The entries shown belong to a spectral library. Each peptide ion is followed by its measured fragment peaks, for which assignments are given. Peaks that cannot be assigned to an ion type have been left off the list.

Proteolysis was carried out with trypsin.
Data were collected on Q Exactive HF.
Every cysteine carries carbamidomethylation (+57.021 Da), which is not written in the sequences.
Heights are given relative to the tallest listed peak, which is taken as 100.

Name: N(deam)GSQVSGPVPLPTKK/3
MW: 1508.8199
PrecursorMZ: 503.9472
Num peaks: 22
129.10 62 y1-H2O
130.09 22 y1-NH3
145.06 15 a2
147.11 39 y1
173.06 17 b2
242.08 5 b3-H2O
242.11 10 internal-SGP
254.15 8 internal-GPV
275.21 11 y2
327.20 42 internal-PTK
341.18 5 internal-VSGP
342.23 10 y6²⁺
370.13 9 b4-H2O
388.14 10 b4
455.30 15 y4-H2O
473.31 100 y4
487.22 8 b5
537.34 9 internal-PLPTK
586.39 12 y5
613.26 23 b7-H2O
631.27 26 b7
683.44 90 y6
Posterior probability: 0.99

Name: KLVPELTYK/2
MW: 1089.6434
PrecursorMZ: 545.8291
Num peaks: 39
84.04 2 immonium E-H2O
84.08 100 immonium K-NH3
86.10 34 immonium L/I
101.11 11 a1
102.06 2 immonium E
129.10 81 y1-H2O
130.09 10 y1-NH3
136.08 15 immonium Y
147.11 17 y1
169.13 2 internal-VP-CO
185.16 5 internal-LV-CO
197.13 2 internal-VP
199.11 2 internal-PE-CO
213.16 2 internal-LV
214.19 4 a2
215.14 2 internal-LT
224.18 8 b2-H2O
225.16 13 b2-NH3
227.10 17 internal-PE
242.19 7 b2
292.17 2 y2-H2O
310.18 9 y2
313.26 7 a3
323.24 15 b3-H2O
324.23 2 b3-NH3
326.17 4 internal-VPE
340.19 17 internal-PEL
341.25 11 b3
375.70 4 y6²⁺
411.22 12 y3
441.23 9 internal-PELT
524.31 11 y4
604.29 4 internal-PELTY
653.35 4 y5
732.39 4 y6-H2O
750.40 44 y6
831.45 1 y7-H2O
849.47 16 y7
962.55 3 y8
Posterior probability: 0.99

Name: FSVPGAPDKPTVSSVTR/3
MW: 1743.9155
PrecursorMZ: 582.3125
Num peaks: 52
120.08 30 immonium F
127.09 4 internal-PG-CO
141.10 1 internal-AP-CO
155.08 28 internal-PG
169.10 2 internal-AP
169.13 2 internal-VP-CO
171.11 2 internal-PT-CO
175.12 9 y1
181.10 2 internal-PT-H2O
185.09 4 internal-PD-CO
197.13 1 internal-VP
199.11 3 internal-PT
207.11 15 a2
213.09 16 internal-PD
217.10 25 b2-H2O
226.12 37 internal-PGA
235.11 22 b2
244.13 9 internal-DK
254.15 1 internal-VPG
259.14 3 y2-NH3
276.16 2 y2
284.12 3 internal-APD
316.17 12 b3-H2O
323.17 11 internal-PGAP
341.18 38 internal-PDK
375.23 1 y3
412.22 4 internal-APDK
423.74 8 y8²⁺
438.20 12 internal-PGAPD
462.27 5 y4
471.26 9 y14³⁺
478.78 1 y9-H2O²⁺
487.78 12 y9²⁺
545.30 2 y10²⁺
549.30 19 y5
566.29 8 internal-PGAPDK
584.82 6 y11-H2O²⁺
593.82 29 y11²⁺
620.34 3 y12-H2O²⁺
629.34 8 y12²⁺
648.37 10 y6
648.85 3 y13-H2O²⁺
657.85 15 y13²⁺
697.37 3 y14-H2O²⁺
706.38 46 y14²⁺
749.41 10 y7
828.46 5 y8-H2O
846.47 100 y8
974.56 16 y9
1089.59 7 y10
1186.64 16 y11
1314.70 3 y13
Posterior probability: 0.99

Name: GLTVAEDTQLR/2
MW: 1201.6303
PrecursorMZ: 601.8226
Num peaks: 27
84.04 7 immonium E-H2O
86.10 61 immonium L/I
101.07 4 immonium Q
143.12 42 a2
158.09 6 y1-NH3
171.11 29 b2
173.13 37 internal-TV-CO
175.12 25 y1
183.11 7 internal-TV-H2O
197.13 4 internal-LT-H2O
201.12 21 internal-TV
215.14 2 internal-LT
244.16 3 a3
254.15 48 b3-H2O
271.18 4 y2-NH3
272.16 34 b3
288.20 7 y2
325.19 4 internal-TQL-H2O
343.20 3 internal-TQL
353.22 11 b4-H2O
371.23 3 b4
517.31 25 y4
632.34 19 y5
761.38 31 y6
832.41 100 y7
931.48 23 y8
1032.53 10 y9
Posterior probability: 0.99

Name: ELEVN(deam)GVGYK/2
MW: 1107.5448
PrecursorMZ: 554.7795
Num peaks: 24
84.04 28 immonium E-H2O
84.08 16 immonium K-NH3
86.10 83 immonium L/I
102.06 56 a1
129.10 26 y1-H2O
130.09 14 y1-NH3
136.08 25 immonium Y
147.11 29 y1
157.10 4 internal-GV
201.12 19 internal-EV-CO
211.11 4 internal-EV-H2O
215.14 100 a2
225.12 37 b2-H2O
229.12 4 internal-EV
243.13 29 b2
310.17 15 y2
329.14 5 internal-N(deam)GVG
349.19 4 y3-H2O
354.17 15 b3-H2O
367.20 34 y3
466.27 6 y4
523.29 27 y5
638.31 92 y6
737.38 28 y7
Posterior probability: 0.99

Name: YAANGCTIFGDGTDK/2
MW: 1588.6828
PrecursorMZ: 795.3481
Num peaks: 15
129.10 42 y1-H2O
136.08 100 immonium Y
147.11 31 y1
207.11 76 a2
215.14 13 internal-TI
235.11 70 b2
306.14 11 b3
420.21 37 y4
460.18 11 b5-NH3
592.26 55 y6
739.32 80 y7
852.41 13 y8
953.46 13 y9
1113.50 10 y10
1170.52 11 y11
Posterior probability: 0.99